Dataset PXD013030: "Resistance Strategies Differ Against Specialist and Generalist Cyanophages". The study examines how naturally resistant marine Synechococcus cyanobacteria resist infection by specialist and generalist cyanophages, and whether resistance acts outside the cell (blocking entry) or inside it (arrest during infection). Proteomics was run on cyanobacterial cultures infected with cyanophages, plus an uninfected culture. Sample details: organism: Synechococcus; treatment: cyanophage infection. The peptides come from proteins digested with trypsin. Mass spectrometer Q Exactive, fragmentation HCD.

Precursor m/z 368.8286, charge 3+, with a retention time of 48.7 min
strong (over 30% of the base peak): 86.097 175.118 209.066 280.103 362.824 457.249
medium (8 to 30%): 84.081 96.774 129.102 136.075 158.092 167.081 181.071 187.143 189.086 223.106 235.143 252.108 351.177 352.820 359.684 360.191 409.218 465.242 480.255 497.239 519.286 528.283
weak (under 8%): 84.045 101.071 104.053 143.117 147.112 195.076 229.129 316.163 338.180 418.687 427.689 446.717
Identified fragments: no ion series assigned
Top candidate: no peptide assigned
Observed mass: 1103.464 Da